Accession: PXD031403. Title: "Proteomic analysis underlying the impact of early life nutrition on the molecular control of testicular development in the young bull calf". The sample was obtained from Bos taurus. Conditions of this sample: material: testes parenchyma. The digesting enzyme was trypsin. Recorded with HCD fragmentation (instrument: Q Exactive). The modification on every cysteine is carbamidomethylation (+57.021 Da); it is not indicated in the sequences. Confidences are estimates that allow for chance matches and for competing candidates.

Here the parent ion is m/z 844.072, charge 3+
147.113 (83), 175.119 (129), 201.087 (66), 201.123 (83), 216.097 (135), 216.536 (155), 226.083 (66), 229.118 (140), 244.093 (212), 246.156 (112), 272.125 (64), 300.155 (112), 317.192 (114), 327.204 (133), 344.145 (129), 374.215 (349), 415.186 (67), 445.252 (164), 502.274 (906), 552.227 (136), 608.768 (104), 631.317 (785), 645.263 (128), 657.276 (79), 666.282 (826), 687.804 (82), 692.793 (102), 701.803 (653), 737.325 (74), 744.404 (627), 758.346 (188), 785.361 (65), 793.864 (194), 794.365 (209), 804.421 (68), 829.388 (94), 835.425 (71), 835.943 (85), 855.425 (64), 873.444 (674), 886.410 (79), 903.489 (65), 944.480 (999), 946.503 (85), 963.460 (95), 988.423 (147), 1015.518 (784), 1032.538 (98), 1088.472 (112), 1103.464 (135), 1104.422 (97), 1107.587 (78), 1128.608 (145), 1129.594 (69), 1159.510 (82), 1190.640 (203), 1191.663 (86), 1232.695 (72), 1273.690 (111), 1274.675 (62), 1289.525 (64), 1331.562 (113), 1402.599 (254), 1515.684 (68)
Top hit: NEDSAKDDIDLDALAAEIEGAGAAR (confidence 99%)
Mods: none
Molecular formula: C103H168N30O44
Explained intensity: 81%
Bond coverage: 17 of 24
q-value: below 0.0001
From protein: Eukaryotic translation initiation factor 5B (EIF5B, F1N6Y7)
Protein's organism: Bos taurus
Stretches of unproven order: N1-E2, D3-I9
Interpreted peaks:
147.113 83 none
175.119 129 y(1)
201.087 66 internal-AE
201.123 83 internal-DI-CO
216.097 135 a(2)
216.536 155 none
226.083 66 b(2)-H2O
229.118 140 internal-DI
244.093 212 b(2)
246.156 112 y(2)
272.125 64 internal-AAE
300.155 112 internal-LDA
317.192 114 y(3)
327.204 133 internal-ALAA
344.145 129 internal-DDI
374.215 349 y(4)
415.186 67 internal-DLDA
445.252 164 y(5)
502.274 906 y(6)
552.227 136 b(10)²⁺
608.768 104 b(11)²⁺
631.317 785 y(7)
645.263 128 none
657.276 79 b(12)-H2O²⁺
666.282 826 b(12)²⁺
687.804 82 none
692.793 102 b(13)-H2O²⁺
701.803 653 b(13)²⁺
737.325 74 none
744.404 627 y(8)
758.346 188 b(14)²⁺
785.361 65 none
793.864 194 b(15)²⁺
794.365 209 b(15)²⁺ M+1
804.421 68 none
829.388 94 b(16)²⁺
835.425 71 none
835.943 85 none
855.425 64 y(9)-H2O
873.444 674 y(9)
886.410 79 none
903.489 65 none
944.480 999 y(10)
946.503 85 none
963.460 95 none
988.423 147 b(9)
1015.518 784 y(11)
1032.538 98 none
1088.472 112 none
1103.464 135 none
1104.422 97 none
1107.587 78 none
1128.608 145 y(12)
1129.594 69 none
1159.510 82 none
1190.640 203 none
1191.663 86 none
1232.695 72 none
1273.690 111 none
1274.675 62 none
1289.525 64 none
1331.562 113 b(12)
1402.599 254 b(13)
1515.684 68 b(14)